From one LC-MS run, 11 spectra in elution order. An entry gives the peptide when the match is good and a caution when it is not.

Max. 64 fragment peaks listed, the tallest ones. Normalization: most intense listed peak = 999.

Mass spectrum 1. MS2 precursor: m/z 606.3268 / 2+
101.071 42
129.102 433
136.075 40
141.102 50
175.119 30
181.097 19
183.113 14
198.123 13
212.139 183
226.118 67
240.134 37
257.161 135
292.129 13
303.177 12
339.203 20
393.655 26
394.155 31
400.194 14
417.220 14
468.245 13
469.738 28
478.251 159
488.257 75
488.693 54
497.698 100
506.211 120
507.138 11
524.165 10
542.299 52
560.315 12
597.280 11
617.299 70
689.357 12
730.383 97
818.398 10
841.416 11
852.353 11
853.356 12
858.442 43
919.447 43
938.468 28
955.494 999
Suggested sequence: (+57.02)-AKPQIEANQR - 0.60 or AK(+57.02)PQIEANQR - 0.10 or other - 0.30
Assigned peaks (best match): y1 = 175.12; y2 = 303.18; y3 = 417.22; y4 = 488.26; y5 = 617.30; y6 = 730.38; y7 = 858.44; y8 = 955.49; y8^2+ = 478.25; y9^2+ = 542.30; b2 = 257.16; y3-NH3 = 400.19; y7-NH3 = 841.42; y8-NH3 = 938.47; y8-NH3^2+ = 469.74; b2-NH3 = 240.13; a1 = 101.07; PQ-CO internal = 198.12; PQ internal = 226.12; PQI internal = 339.20; PQIE internal = 468.25

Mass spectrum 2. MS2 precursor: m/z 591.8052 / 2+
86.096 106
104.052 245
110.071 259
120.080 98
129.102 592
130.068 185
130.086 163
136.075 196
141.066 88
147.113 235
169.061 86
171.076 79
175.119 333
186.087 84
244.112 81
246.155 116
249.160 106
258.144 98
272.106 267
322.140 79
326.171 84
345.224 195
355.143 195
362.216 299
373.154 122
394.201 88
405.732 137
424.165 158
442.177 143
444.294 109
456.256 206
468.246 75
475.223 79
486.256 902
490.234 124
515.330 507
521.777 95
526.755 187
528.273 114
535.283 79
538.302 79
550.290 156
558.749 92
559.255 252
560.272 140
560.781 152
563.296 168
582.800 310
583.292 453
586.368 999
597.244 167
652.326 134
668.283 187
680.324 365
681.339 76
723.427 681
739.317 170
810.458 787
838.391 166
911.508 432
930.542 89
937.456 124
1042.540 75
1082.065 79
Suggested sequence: (+26.02)-GGMTSHAAVVAR - 0.85 or other - 0.15
Mods: an acetaldehyde adduct on the N-terminus
Stretches of unproven order: none
Assigned peaks: y1 = 175.12; y2 = 246.16; y3 = 345.22; y4 = 444.29; y5 = 515.33; y6 = 586.37; y7 = 723.43; y7^2+ = 362.22; y8 = 810.46; y8^2+ = 405.73; y9 = 911.51; y9^2+ = 456.26; y10 = 1042.54; y10^2+ = 521.78; y11^2+ = 550.29; b2 = 141.07; b3 = 272.11; b4 = 373.15; b6 = 597.24; b7 = 668.28; b8 = 739.32; b9 = 838.39; b10 = 937.46; b4-H2O = 355.14; b5-H2O = 442.18; a3 = 244.11; precursor-H2O^2+ = 582.80; precursor-NH3^2+ = 583.29; Imm-M = 104.05; Imm-H = 110.07

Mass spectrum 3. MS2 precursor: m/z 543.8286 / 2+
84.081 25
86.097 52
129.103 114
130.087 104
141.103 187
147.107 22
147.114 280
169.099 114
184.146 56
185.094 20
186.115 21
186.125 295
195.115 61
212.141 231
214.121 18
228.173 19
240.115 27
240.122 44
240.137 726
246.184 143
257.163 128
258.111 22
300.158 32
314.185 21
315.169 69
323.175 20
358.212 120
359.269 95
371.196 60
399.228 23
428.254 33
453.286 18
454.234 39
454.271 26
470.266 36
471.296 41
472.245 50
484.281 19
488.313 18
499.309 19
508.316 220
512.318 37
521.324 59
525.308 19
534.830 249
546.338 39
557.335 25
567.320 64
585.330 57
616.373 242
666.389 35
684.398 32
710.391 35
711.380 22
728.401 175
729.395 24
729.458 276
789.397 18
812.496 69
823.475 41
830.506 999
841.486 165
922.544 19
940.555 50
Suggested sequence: AK(+57.02)TLAGELVK - 0.75 or other - 0.25
Assigned peaks: y1 = 147.11; y2 = 246.18; y3 = 359.27; y4 = 488.31; y6 = 616.37; y7 = 729.46; y8 = 830.51; y9^2+ = 508.32; b2 = 257.16; b3 = 358.21; b4 = 471.30; b7 = 728.40; b8 = 841.49; b9 = 940.56; y1-H2O = 129.10; y1-NH3 = 130.09; y2-H2O = 228.17; y8-H2O = 812.50; y9-H2O^2+ = 499.31; b2-NH3 = 240.14; b4-H2O = 453.29; b4-NH3 = 454.27; b5-NH3 = 525.31; b7-H2O = 710.39; b7-NH3 = 711.38; b8-H2O = 823.48; b9-H2O = 922.54; precursor-H2O^2+ = 534.83; AGE internal = 258.11; GEL internal = 300.16; LAGE internal = 371.20; GELV internal = 399.23; Imm-K-NH3 = 84.08; Imm-L/I = 86.10

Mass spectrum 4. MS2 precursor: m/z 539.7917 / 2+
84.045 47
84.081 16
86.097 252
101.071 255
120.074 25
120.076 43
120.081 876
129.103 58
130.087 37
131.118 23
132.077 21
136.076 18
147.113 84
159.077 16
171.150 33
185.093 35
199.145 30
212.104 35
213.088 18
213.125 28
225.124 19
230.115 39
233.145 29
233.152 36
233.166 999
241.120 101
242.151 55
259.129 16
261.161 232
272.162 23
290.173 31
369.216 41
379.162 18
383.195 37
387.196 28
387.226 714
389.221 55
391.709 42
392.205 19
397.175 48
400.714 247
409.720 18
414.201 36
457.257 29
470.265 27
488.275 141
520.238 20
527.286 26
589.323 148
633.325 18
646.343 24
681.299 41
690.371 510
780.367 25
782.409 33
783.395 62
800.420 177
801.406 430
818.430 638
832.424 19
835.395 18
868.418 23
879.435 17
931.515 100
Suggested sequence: FLQTTTPE(+14.02)K - 0.90
Mods: methylation on E8
Stretches of unproven order: none
Assigned peaks: y1 = 147.11; y2 = 290.17; y3 = 387.23; y4 = 488.28; y5 = 589.32; y6 = 690.37; y7 = 818.43; y7^2+ = 409.72; y8 = 931.52; b2 = 261.16; b3 = 389.22; y1-H2O = 129.10; y1-NH3 = 130.09; y2-H2O = 272.16; y3-H2O = 369.22; y4-H2O = 470.27; y7-H2O = 800.42; y7-NH3 = 801.41; y7-H2O^2+ = 400.71; y8-H2O^2+ = 457.26; a2 = 233.17; QT-H2O internal = 212.10; PE(+14.02)-CO internal = 213.13; QT internal = 230.12; PE(+14.02) internal = 241.12; LQ internal = 242.15; Imm-Q-NH3 = 84.05; Imm-K-NH3 = 84.08; Imm-L/I = 86.10; Imm-Q = 101.07; Imm-F = 120.08

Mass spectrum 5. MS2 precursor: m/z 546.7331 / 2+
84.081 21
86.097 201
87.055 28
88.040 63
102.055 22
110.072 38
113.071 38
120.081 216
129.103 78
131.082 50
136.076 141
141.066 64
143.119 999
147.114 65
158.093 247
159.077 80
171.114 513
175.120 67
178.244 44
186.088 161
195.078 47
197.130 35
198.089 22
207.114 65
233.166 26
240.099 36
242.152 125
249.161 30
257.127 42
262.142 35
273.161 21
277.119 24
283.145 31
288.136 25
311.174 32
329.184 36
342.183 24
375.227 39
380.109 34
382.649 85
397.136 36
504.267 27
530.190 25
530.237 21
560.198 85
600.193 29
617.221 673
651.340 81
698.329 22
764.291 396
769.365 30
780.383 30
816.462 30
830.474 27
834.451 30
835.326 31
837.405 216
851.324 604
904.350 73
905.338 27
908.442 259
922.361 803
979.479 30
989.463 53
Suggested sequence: GIASFGYC(+119.00)R - 0.90
Mods: cysteinylation on C8
Stretches of unproven order: G1-I2
Assigned peaks: y1 = 175.12; y2 = 397.14; y3 = 560.20; y4 = 617.22; y5 = 764.29; y5^2+ = 382.65; y6 = 851.32; y7 = 922.36; b2 = 171.11; b3 = 242.15; b4 = 329.18; y1-NH3 = 158.09; y2-NH3 = 380.11; y4-NH3 = 600.19; y7-H2O = 904.35; y7-NH3 = 905.34; b4-H2O = 311.17; a2 = 143.12; AS-CO internal = 131.08; AS-H2O internal = 141.07; AS internal = 159.08; Imm-L/I = 86.10; Imm-F = 120.08; Imm-Y = 136.08

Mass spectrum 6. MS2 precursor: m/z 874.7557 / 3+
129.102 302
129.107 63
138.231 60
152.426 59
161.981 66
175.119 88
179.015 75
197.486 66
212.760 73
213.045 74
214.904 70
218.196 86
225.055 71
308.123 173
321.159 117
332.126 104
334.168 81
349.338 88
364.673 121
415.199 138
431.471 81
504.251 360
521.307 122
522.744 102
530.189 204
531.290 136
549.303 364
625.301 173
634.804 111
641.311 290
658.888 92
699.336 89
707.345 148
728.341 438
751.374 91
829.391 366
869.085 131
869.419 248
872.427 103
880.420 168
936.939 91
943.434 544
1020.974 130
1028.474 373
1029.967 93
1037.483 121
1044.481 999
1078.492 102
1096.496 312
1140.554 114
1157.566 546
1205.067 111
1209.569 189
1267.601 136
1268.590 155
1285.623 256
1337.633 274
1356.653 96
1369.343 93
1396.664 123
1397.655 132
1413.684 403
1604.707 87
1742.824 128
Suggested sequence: KSYGLW(+15.99)ESEIGAQLTNTSHSNQR - 0.90
Mods: oxidation on W6
Stretches of unproven order: K1-L5, S8-E9, S20-Q22
Assigned peaks: y1 = 175.12; y4 = 504.25; y5 = 641.31; y5^2+ = 321.16; y6 = 728.34; y6^2+ = 364.67; y7 = 829.39; y7^2+ = 415.20; y8 = 943.43; y9 = 1044.48; y9^2+ = 522.74; y10 = 1157.57; y11 = 1285.62; y12 = 1356.65; y13 = 1413.68; y13^2+ = 707.35; y18^2+ = 1037.48; b5 = 549.30; b6 = 751.37; b7 = 880.42; b9 = 1096.50; b10 = 1209.57; b12 = 1337.63; y11-NH3 = 1268.59; y11-NH3^2+ = 634.80; y13-NH3 = 1396.66; y18-H2O^2+ = 1028.47; b5-H2O = 531.29; b9-H2O = 1078.49; a5 = 521.31; precursor-NH3^3+ = 869.09; SYG internal = 308.12; W(+15.99)E internal = 332.13; precursor-NH3^3+ isotope = 869.42

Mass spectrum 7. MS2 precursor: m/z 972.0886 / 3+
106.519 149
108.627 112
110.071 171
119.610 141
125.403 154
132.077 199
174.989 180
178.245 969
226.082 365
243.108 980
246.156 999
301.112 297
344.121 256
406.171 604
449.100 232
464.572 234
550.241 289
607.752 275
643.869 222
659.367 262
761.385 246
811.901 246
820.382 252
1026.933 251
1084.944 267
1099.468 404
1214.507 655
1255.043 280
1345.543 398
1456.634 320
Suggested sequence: NQYVEIDHEEGAAIMN(+0.98)GHDEQATDAR - 0.90
Mods: deamidation on N16
Stretches of unproven order: N1-Q2, V4-D7, H8-A13, G17-D24, A25-R26
Assigned peaks: y2 = 246.16; y10 = 1099.47; y10^2+ = 550.24; y11 = 1214.51; y11^2+ = 607.75; y12 = 1345.54; y19^2+ = 1026.93; y23^2+ = 1255.04; b2 = 243.11; b3 = 406.17; b13 = 1456.63; b2-NH3 = 226.08; Imm-H = 110.07

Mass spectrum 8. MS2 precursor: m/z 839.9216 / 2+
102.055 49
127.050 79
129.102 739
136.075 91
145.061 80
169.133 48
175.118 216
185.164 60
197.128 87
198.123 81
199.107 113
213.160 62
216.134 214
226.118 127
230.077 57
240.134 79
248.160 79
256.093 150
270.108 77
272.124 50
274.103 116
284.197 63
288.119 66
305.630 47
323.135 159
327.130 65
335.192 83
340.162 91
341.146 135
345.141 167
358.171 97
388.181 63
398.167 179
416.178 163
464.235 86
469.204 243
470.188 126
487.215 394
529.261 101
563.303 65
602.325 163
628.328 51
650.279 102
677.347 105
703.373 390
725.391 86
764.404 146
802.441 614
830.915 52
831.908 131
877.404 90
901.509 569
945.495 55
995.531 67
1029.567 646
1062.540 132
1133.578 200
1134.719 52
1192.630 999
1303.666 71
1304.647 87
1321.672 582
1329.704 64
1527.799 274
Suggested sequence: N(+0.98)NKEYQVVTAQLDR - 0.50 or NN(+0.98)KEYQVVTAQLDR - 0.45
Assigned peaks (best match): y1 = 175.12; y5 = 602.33; y6 = 703.37; y7 = 802.44; y8 = 901.51; y9 = 1029.57; y10 = 1192.63; y11 = 1321.67; y12^2+ = 725.39; b2 = 230.08; b3 = 358.17; b4 = 487.22; b5 = 650.28; b7 = 877.40; y11-H2O = 1303.67; y11-NH3 = 1304.65; b3-H2O = 340.16; b3-NH3 = 341.15; b4-H2O = 469.20; b4-NH3 = 470.19; precursor-H2O^2+ = 830.92; Imm-E = 102.06; Imm-Y = 136.08

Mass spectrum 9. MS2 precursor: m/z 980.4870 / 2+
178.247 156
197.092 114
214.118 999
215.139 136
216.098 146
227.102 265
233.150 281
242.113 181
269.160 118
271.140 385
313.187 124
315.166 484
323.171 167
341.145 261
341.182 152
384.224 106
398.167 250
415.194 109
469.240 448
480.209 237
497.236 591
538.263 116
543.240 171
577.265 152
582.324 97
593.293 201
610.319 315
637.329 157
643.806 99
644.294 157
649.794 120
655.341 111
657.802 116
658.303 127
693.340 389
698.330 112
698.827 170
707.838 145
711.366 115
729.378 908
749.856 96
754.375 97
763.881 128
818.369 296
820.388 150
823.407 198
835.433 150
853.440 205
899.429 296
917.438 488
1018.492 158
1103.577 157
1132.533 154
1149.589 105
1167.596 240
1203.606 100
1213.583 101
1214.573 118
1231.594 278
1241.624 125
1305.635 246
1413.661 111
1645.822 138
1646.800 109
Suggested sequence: VNTPGSVSDM(+15.99)KVPENGVLT - 0.90
Mods: oxidation on M10
Specificity: one end was not made by the enzyme
Stretches of unproven order: V1-N2, P4-G5, S6-V7, S8-D9, M10-K11, P13-V17, L18-T19
Assigned peaks: y2 = 233.15; y7 = 729.38; y10 = 1103.58; y12 = 1305.64; y16 = 1645.82; y16^2+ = 823.41; b2 = 214.12; b3 = 315.17; b5 = 469.24; b7 = 655.34; b11 = 1132.53; b12 = 1231.59; y2-H2O = 215.14; y7-H2O = 711.37; b2-NH3 = 197.09; b6-H2O = 538.26; b7-H2O = 637.33; b12-CH4SO = 1167.60; b12-H2O = 1213.58; b12-NH3 = 1214.57; a12 = 1203.61; PGS internal = 242.11; NGV internal = 271.14; PEN internal = 341.15; PGSV internal = 341.18; NGVL internal = 384.22; PENG internal = 398.17; PENGV internal = 497.24; PGSVSD internal = 543.24; PENGVL internal = 610.32

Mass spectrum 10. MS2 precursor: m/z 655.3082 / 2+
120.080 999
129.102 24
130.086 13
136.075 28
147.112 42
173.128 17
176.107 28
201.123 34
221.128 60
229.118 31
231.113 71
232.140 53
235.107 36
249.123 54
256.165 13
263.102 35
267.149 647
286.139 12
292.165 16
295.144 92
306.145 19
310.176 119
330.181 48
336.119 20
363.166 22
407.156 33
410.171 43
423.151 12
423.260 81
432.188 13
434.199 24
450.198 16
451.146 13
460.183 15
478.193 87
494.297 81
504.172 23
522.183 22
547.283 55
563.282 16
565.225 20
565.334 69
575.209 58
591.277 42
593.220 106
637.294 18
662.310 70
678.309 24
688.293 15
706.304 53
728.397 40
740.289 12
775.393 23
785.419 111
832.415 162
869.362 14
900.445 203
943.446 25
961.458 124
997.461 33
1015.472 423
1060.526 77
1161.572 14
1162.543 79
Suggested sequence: FFDN(+0.98)GYAAIYK - 0.99
Mods: deamidation on N4
Stretches of unproven order: none
Assigned peaks: y1 = 147.11; y2 = 310.18; y3 = 423.26; y4 = 494.30; y5 = 565.33; y6 = 728.40; y7 = 785.42; y8 = 900.45; y9 = 1015.47; y10 = 1162.54; b2 = 295.14; b3 = 410.17; y1-H2O = 129.10; y1-NH3 = 130.09; y2-H2O = 292.17; y9-H2O = 997.46; a2 = 267.15; YA internal = 235.11; AAI internal = 256.17; FD internal = 263.10; YAA internal = 306.15; N(+0.98)GY internal = 336.12; GYAA internal = 363.17; N(+0.98)GYA internal = 407.16; DN(+0.98)GY internal = 451.15; Imm-F = 120.08; Imm-Y = 136.08

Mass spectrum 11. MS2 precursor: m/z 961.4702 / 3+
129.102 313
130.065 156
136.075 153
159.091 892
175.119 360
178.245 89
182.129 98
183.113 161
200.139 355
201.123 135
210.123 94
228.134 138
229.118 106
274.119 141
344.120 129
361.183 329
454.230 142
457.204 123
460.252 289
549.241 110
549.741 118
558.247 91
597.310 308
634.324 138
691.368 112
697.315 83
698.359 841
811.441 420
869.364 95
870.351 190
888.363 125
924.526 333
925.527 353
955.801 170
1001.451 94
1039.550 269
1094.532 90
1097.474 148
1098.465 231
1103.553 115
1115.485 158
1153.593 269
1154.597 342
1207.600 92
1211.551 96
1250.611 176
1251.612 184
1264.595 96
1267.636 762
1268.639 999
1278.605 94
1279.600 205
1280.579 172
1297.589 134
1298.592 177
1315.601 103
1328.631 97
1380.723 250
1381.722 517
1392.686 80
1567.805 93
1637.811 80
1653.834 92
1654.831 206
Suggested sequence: no reliable match

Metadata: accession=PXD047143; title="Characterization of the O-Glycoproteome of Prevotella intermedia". Source organism: Prevotella intermedia ATCC 25611 = DSM 20706. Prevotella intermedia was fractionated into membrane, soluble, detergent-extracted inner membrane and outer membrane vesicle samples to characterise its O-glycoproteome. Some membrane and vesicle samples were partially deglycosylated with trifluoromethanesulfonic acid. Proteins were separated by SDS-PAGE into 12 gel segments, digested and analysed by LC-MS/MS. Sample conditions: strain: ATCC 25611. Digest: trypsin. The instrument was Orbitrap Fusion Lumos.